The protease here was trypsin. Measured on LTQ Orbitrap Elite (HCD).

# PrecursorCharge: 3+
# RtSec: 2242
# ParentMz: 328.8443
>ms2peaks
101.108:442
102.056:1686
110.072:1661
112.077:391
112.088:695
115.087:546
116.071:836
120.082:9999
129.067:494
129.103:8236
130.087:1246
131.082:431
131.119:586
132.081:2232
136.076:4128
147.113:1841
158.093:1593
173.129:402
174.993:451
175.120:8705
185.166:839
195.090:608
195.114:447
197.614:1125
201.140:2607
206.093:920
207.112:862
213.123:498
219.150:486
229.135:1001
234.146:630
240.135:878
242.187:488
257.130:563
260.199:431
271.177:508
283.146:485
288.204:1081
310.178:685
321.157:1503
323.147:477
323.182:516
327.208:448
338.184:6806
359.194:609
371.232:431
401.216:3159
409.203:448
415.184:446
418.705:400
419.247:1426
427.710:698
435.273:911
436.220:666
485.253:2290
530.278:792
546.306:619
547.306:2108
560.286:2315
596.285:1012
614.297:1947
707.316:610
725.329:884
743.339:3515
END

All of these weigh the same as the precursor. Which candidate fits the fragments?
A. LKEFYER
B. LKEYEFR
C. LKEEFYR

Answer: C
b and y ions matched in the spectrum: 6 for A, 6 for B and 8 for C.

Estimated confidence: secure, 99%
Ions assigned: y1+ = 175.120 | y2+ = 338.184 | y3+ = 485.253 | y4+ = 614.297 | y5+ = 743.339 | y6++ = 436.220 | b2+ = 242.187 | b3+ = 371.232 | y1-NH3+ = 158.093 | y2-NH3+ = 321.157 | y4-H2O+ = 596.285 | y5-H2O+ = 725.329 | y6-NH3++ = 427.710 | imm K = 101.108 | imm E = 102.056 | imm R-NH3 = 112.088 | imm F = 120.082 | imm Y = 136.076